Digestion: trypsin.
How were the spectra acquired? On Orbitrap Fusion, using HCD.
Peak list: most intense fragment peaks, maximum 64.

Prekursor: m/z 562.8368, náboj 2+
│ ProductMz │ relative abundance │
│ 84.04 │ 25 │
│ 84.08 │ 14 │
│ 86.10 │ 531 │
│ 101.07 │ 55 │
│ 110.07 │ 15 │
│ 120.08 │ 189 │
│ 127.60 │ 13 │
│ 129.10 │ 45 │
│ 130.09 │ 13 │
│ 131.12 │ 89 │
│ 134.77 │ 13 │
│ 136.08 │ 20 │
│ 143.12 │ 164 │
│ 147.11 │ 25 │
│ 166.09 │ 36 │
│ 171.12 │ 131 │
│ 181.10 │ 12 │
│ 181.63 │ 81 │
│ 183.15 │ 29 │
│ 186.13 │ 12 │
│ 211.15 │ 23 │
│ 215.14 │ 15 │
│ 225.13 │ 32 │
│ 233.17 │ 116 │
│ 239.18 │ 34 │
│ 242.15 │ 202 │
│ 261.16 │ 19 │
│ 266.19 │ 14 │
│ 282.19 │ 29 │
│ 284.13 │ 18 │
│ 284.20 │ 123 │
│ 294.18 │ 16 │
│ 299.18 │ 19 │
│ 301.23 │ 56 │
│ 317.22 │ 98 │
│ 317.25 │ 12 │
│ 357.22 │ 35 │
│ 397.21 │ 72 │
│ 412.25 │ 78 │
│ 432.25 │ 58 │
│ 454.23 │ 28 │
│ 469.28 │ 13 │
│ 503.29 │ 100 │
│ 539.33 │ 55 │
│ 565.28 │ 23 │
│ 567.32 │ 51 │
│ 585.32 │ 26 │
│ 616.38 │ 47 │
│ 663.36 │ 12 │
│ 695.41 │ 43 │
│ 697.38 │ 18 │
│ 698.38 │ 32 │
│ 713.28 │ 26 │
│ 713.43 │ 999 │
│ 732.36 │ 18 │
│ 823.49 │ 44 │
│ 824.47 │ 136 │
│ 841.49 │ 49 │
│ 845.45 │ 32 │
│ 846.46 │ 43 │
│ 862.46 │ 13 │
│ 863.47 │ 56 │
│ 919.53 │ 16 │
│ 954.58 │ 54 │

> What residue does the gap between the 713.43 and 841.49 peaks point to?
A residue mass of 128.06, that of glutamine (Q), matches the observed gap of 128.06.

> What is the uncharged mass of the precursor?
The expression (m/z − 1.00728) × 2 evaluates to 1123.659 Da.

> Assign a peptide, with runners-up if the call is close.
* GLLQPLADGLK (high, 99%)

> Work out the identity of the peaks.
84.04 -> immonium Q-NH3, 84.08 -> immonium K-NH3, 86.10 -> immonium L/I, 101.07 -> immonium Q, 129.10 -> y1-H2O, 130.09 -> y1-NH3, 143.12 -> a2, 147.11 -> y1, 171.12 -> b2, 183.15 -> int PL-CO, 211.15 -> int PL, 242.15 -> int LQ, 266.19 -> b3-H2O, 282.19 -> int PLA, 284.20 -> b3, 317.22 -> y3, 357.22 -> y7²⁺, 397.21 -> int PLAD, 412.25 -> y8-H2O²⁺, 432.25 -> y4, 469.28 -> y9-NH3²⁺, 503.29 -> y5, 567.32 -> int PLADGL, 616.38 -> y6, 695.41 -> y7-H2O, 713.43 -> y7, 823.49 -> y8-H2O, 824.47 -> y8-NH3, 841.49 -> y8, 954.58 -> y9

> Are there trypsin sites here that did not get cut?
None were missed.